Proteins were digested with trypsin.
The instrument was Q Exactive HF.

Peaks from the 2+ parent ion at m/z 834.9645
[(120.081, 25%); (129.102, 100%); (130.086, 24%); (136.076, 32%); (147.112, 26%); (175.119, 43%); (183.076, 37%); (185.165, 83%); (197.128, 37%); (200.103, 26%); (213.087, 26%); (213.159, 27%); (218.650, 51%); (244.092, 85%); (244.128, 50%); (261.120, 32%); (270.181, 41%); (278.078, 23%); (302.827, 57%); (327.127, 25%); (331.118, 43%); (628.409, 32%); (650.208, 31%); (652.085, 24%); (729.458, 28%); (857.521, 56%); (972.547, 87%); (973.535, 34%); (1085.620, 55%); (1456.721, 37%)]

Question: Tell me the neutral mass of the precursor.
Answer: 1667.914 Da, from (m/z − 1.00728) × 2.

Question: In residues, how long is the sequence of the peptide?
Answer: 15 residues.

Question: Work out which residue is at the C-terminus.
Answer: Arginine, symbol R.

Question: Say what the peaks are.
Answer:
- 175.119: y1
- 628.409: y5
- 729.458: y6
- 857.521: y7
- 972.547: y8
- 1085.620: y9
- 213.159: b2
- 270.181: b3
- 185.165: a2
- 244.092: internal GAD

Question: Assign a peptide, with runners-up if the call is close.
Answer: {"IVGADQIDQTQIVLR": 0.99}

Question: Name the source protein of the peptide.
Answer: Pre-mRNA-processing protein 45 (IFM53868_06761, A0ABQ1B1V2, Aspergillus udagawae), residues 35 to 49 (shared; other genes: 2).

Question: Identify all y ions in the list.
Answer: y1, y5, y6, y7, y8 and y9.

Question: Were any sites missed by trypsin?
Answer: No missed sites.

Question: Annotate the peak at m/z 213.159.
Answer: The annotation at m/z 213.159 is b2, which stands for the first 2 residues (IV), charge 1+.